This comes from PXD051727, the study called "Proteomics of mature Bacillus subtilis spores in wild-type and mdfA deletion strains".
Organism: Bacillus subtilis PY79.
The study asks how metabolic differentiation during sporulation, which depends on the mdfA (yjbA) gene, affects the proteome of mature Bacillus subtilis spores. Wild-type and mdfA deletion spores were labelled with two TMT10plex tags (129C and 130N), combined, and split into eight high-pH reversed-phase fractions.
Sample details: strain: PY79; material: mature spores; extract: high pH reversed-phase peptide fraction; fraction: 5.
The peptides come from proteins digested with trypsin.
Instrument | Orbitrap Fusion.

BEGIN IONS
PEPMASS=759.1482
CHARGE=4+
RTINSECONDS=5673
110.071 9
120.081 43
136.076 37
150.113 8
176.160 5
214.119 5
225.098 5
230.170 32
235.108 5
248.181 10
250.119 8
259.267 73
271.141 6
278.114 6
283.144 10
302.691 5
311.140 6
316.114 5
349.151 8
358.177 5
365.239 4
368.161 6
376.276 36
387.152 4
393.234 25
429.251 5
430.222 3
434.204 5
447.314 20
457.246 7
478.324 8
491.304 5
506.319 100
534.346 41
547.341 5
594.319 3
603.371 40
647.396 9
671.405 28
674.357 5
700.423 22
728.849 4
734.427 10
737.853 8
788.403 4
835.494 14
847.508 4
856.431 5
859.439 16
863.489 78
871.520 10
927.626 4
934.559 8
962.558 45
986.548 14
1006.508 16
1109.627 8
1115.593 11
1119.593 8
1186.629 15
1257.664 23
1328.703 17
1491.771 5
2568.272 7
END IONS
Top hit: (+229.16)-YLPPYVFYGVNYAAAEDISHSAK(+229.16)
Conf.: high, 99%
Mods: a TMT 6/10/11-plex tag on the N-terminus and a TMT 6/10/11-plex tag on K23
Monoisotopic mass: 3032.5690 Da
Share of listed intensity explained: 78%
Bond coverage: 18 of 22
From protein: General stress protein 14 (ywrO, P80871)
Residues: 142-164
Species: Bacillus subtilis
Measured neutral mass: 3032.564 Da
Order taken from the database: Y8-N11, I18-S19
Peak labels:
376.276,y_1
447.314,y_2
534.346,y_3
671.405,y_4
871.520,y_6
986.548,y_7
1115.593,y_8
1186.629,y_9
1257.664,y_10
1328.703,y_11
1491.771,y_12
393.234,b_1
506.319,b_2
603.371,b_3
700.423,b_4
863.489,b_5
962.558,b_6
1109.627,b_7
365.239,a_1
478.324,a_2
835.494,a_5
934.559,a_6
214.119,int. VN
225.098,int. SH
235.108,int. YA
250.119,int. NY-CO
271.141,int. GVN
278.114,int. NY
283.144,int. FY-CO
311.140,int. FY
316.114,int. AED
349.151,int. NYA
358.177,int. PPY
368.161,int. FYG
387.152,int. AAED
434.204,int. YGVN
457.246,int. PPYV
110.071,H immonium
120.081,F immonium
136.076,Y immonium
230.170,cleaved tag
Probable co-eluting peptide: (+229.16)-TVEDNAFLLQAISGVDK(+229.16) [z=3] - y_2 491.304, y_4 647.396, b_4 674.357, y_5 734.427, b_5 788.403, y_6 847.508, b_6 859.439, b_7 1006.508, b_8 1119.593